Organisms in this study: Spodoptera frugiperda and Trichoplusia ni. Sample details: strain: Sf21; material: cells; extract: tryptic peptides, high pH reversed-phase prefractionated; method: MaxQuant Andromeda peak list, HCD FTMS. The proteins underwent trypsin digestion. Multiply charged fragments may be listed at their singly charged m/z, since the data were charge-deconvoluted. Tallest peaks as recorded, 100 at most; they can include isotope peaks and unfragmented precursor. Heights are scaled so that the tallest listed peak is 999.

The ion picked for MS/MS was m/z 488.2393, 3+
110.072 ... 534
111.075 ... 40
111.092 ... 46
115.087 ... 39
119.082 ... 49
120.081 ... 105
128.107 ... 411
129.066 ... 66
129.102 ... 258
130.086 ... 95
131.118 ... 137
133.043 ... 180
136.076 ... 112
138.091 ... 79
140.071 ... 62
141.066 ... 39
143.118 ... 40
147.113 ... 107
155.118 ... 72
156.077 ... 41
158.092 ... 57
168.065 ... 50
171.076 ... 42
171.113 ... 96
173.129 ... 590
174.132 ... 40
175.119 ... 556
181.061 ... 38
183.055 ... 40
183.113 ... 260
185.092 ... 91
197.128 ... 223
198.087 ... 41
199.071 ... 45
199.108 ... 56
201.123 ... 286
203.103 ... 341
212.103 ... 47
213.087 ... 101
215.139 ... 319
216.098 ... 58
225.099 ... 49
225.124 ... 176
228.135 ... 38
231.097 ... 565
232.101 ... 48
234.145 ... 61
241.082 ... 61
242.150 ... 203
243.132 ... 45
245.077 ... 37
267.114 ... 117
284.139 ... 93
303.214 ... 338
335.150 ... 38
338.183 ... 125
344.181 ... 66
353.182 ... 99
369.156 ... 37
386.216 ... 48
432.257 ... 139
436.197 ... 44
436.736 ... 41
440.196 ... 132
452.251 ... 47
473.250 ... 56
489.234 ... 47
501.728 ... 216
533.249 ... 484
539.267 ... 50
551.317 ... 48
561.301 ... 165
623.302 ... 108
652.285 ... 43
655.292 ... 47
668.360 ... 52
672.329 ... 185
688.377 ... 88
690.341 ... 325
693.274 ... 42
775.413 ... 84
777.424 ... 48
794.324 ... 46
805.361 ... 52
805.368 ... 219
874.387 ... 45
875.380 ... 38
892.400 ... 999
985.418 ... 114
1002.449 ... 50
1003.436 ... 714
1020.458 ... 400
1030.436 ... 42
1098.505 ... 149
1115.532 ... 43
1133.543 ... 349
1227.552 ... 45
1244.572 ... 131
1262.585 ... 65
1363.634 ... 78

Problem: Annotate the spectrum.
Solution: {"175.119": "y1", "303.214": "y2", "432.257": "y3", "561.301": "y4", "690.341": "y5", "805.368": "y6", "892.400": "y7", "1020.458": "y8", "1133.543": "y9", "1262.585": "y10", "1363.634": "y11", "201.123": "b2", "158.092": "y1-NH3", "672.329": "y5-H2O", "874.387": "y7-H2O", "875.380": "y7-NH3", "1002.449": "y8-H2O", "1003.436": "y8-NH3", "501.728": "y8-H2O++", "1115.532": "y9-H2O", "1244.572": "y10-H2O", "183.113": "b2-H2O", "173.129": "a2", "198.087": "internal QS-H2O", "203.103": "internal TE-CO", "213.087": "internal TE-H2O", "215.139": "internal EL-CO", "216.098": "internal QS", "225.124": "internal EL-H2O", "231.097": "internal TE", "242.150": "internal LQ", "243.132": "internal EL", "245.077": "internal DE", "344.181": "internal TEL", "174.132": "a2 13C", "232.101": "internal TE 13C"}

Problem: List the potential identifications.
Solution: VTELQSDEEEKR
P(correct): 99%

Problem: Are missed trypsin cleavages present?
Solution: 1 found, after K11.

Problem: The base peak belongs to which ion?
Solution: The signal at m/z 892.400 is annotated y7: the last 7 residues (SDEEEKR), charge 1+.

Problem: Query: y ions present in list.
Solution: y1, y2, y3, y4, y5, y6, y7, y8, y9, y10 and y11.

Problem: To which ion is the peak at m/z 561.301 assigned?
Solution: m/z 561.301: y4, the last 4 residues (EEKR), charge 1+.